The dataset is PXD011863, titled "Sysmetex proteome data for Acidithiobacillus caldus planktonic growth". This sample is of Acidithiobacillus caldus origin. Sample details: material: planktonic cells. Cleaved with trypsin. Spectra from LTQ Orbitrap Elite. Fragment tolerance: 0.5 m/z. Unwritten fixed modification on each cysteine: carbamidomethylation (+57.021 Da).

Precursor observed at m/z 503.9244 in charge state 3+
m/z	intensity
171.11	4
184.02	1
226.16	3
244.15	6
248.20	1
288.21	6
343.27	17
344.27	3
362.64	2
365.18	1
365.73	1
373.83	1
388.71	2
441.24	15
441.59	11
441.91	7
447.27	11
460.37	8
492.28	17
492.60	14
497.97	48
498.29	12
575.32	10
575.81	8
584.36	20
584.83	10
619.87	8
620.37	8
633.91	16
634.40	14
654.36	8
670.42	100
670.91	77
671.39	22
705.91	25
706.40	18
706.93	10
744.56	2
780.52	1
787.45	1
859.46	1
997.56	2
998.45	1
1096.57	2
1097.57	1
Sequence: VATGNRGMHQDVPK (90%)
Modifications: none
Chemical formula: C62H104N22O20S
Calculated monoisotopic mass: 1508.7518 Da
Error: -0.3 ppm
Intensity explained: 50%
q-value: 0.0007
Neutral mass: 1508.751 Da
Assignments:
* 343.27 = y3
* 619.87 = y11 2+
* 670.42 = y12 2+
* 705.91 = y13 2+
* 171.11 = b2
* 787.45 = b8
* 584.36 = b11 2+
* 633.91 = b12 2+
* 226.16 = y2-H2O
* 441.24 = y4-NH3
* 388.71 = y10-H2O 3+
* 575.32 = b11-H2O 2+
* 447.27 = y8-H2O 2+ or y12 3+
* 497.97 = p-H2O 3+